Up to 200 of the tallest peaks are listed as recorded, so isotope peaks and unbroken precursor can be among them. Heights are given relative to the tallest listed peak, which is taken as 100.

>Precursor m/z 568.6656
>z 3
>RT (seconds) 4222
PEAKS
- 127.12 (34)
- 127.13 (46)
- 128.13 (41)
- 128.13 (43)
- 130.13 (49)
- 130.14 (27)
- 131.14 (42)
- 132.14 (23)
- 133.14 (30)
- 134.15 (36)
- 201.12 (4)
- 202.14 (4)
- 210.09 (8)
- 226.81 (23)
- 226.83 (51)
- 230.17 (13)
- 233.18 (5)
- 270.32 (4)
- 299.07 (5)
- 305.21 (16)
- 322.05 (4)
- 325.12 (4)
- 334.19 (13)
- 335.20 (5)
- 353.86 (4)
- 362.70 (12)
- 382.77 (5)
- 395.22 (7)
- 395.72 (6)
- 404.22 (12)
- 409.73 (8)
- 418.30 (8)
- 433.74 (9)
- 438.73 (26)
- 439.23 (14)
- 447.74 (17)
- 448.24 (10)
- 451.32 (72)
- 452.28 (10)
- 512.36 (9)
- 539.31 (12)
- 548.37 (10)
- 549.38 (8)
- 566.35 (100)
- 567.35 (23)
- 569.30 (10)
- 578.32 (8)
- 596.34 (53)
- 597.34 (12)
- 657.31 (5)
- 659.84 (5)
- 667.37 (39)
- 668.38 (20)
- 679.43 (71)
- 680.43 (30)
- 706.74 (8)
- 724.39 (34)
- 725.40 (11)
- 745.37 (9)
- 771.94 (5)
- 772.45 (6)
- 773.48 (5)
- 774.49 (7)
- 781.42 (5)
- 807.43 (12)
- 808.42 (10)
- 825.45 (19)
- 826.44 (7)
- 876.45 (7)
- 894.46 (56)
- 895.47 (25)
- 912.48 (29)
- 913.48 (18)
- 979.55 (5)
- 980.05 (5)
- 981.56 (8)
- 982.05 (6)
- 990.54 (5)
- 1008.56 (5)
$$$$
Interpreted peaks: y1 at 451.32 | y2 at 566.35 | y3 at 679.43 | b1 at 452.28 | b2 at 539.31 | b3 at 596.34 | b4 at 667.37 | b5 at 724.39 | b6 at 825.45 | b7 at 912.48 | b3-H2O at 578.32 | b6-H2O at 807.43 | b7-H2O at 894.46 | SI internal at 201.12 | cleaved tag at 305.21 | reporter at 127.12 | reporter at 127.13 | reporter at 128.13 | reporter at 128.13 | reporter at 130.13 | reporter at 130.14 | reporter at 131.14 | reporter at 132.14 | reporter at 133.14 | reporter at 134.15 | y2 iso1 at 567.35 | b3 iso1 at 597.34 | b4 iso1 at 668.38 | y3 iso1 at 680.43 | b5 iso1 at 725.40 | b7-H2O iso1 at 895.47 | b7 iso1 at 913.48
Putative peptide: (+304.21)-FSGAGTSILDK(+304.21), 99%
Molecular formula: C64[13C]14H128N14[15N]4O23; Calculated monoisotopic mass: 1702.9751 Da; Backbone bonds with an ion: 10 of 10; Species: Bdellovibrio bacteriovorus; Residues whose order the peaks leave open: none

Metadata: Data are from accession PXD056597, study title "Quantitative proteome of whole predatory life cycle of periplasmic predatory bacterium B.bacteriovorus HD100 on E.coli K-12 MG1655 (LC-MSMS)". The sample comes from Bdellovibrio bacteriovorus HD100. Sample conditions: strain: HD100 and K-12 MG1655; material: cell pellet; genotype: wild type; medium: Ca/HEPES buffer. Protease: trypsin. The peptides were measured on Orbitrap Fusion Lumos.